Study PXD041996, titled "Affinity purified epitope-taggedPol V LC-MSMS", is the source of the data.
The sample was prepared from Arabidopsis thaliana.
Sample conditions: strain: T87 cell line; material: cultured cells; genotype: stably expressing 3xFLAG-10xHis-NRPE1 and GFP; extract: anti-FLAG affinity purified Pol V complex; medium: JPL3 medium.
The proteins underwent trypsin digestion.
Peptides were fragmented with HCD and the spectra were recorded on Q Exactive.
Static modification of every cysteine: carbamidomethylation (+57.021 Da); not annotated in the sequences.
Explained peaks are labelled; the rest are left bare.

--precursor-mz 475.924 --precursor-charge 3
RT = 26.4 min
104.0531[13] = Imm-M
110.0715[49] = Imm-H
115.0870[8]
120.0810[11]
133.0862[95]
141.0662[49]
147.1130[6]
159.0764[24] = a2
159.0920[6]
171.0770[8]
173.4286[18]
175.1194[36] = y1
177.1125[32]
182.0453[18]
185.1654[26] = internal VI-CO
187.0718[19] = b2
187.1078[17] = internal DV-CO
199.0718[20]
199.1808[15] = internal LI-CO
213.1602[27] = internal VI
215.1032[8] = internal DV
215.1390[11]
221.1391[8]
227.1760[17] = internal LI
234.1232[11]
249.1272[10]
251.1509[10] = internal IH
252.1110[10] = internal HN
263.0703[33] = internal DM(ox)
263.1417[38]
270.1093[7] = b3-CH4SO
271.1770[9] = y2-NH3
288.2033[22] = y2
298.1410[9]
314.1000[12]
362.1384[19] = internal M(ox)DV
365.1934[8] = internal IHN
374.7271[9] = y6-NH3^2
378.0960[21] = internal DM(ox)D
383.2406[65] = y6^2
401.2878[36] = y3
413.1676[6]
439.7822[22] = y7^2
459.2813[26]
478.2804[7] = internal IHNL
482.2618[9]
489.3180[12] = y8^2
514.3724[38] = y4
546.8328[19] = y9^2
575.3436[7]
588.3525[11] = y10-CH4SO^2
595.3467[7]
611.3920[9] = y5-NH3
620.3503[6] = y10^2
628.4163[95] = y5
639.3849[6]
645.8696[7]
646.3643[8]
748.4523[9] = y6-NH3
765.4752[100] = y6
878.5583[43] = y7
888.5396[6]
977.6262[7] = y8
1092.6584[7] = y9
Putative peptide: ADM(ox)DVIHNLIIR
Certainty: 99%
Alternatives: n/a
PTMs: oxidation on M3 | Formula: C61H104N18O19S | Monoisotopic mass: 1424.7446 Da | Bonds covered: 10 of 11 | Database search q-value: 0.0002 | Observed mass: 1424.750 Da | Order taken from the database: A1-D2